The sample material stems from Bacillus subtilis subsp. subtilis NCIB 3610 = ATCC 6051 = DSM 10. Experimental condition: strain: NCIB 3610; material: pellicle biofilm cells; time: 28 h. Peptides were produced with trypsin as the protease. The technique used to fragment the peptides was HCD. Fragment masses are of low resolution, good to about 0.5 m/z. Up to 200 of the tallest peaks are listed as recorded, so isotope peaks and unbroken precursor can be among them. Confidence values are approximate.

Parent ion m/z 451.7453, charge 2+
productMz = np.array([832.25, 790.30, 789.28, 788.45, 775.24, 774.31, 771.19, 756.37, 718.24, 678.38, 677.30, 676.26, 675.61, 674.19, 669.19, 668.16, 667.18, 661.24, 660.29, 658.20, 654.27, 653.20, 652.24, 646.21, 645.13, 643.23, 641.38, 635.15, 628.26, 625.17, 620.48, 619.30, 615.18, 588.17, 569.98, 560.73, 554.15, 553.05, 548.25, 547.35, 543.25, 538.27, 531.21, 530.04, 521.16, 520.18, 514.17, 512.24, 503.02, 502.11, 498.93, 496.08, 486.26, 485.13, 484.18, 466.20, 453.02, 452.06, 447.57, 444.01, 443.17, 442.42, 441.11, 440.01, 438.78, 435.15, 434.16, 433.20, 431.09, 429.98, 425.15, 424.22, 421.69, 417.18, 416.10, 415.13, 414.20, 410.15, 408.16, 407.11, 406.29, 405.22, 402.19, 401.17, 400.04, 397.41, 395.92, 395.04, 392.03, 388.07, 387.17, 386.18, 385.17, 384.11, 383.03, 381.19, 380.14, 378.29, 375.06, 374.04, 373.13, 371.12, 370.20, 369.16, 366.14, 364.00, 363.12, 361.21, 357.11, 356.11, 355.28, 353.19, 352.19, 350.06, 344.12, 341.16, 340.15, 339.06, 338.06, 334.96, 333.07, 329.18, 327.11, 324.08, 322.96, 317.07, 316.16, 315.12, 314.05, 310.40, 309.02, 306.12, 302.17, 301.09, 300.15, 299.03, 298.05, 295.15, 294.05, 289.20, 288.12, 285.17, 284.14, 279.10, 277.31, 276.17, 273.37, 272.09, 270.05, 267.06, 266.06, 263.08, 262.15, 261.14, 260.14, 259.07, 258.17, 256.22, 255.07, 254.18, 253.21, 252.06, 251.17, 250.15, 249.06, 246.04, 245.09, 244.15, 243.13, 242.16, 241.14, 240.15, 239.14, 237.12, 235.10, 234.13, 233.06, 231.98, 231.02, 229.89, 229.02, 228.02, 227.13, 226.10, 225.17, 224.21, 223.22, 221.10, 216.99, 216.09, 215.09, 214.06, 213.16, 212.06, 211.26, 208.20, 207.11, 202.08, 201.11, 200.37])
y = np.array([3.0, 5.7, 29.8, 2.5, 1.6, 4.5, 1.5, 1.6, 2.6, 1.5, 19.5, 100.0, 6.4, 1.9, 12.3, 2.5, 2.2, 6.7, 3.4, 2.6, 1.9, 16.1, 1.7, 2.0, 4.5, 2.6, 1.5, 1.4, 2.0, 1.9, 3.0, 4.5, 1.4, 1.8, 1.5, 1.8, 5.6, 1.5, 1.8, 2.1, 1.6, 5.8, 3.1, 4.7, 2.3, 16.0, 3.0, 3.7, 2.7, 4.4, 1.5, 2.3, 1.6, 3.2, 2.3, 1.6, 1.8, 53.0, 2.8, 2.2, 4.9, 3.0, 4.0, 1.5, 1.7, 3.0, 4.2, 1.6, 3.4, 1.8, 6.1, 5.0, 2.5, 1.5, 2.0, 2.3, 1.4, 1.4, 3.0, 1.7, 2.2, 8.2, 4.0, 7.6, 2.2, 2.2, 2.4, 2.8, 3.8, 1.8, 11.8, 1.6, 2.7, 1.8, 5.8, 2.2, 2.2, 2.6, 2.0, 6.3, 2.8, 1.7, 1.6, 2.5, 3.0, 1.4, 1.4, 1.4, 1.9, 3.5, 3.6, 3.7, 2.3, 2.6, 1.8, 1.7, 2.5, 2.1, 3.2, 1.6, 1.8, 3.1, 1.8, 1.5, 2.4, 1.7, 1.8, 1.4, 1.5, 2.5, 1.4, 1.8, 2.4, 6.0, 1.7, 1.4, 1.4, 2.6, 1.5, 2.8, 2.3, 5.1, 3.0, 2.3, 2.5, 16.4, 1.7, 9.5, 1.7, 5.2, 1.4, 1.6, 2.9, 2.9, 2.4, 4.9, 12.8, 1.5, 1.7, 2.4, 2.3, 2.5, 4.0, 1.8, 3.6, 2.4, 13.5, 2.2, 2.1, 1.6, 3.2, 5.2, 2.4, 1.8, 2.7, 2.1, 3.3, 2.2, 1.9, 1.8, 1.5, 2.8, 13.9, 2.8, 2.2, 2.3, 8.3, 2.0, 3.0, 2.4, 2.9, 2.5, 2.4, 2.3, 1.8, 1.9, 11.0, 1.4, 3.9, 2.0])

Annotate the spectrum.
276.17 = y2; 405.22 = y3; 520.18 = y4; 619.30 = y5; 676.26 = y6; 789.28 = y7; 227.13 = b2; 284.14 = b3; 258.17 = y2-H2O; 387.17 = y3-H2O; 388.07 = y3-H2O M+1; 406.29 = y3 M+1; 521.16 = y4 M+1; 677.30 = y6 M+1; 790.30 = y7 M+1

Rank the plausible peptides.
IIGVDEEK
Posterior probability: 99%

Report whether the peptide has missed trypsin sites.
It has none.

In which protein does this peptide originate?
HTH-type transcriptional regulator MntR (mntR, P54512), residues 86 to 93.

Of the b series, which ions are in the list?
b2 and b3.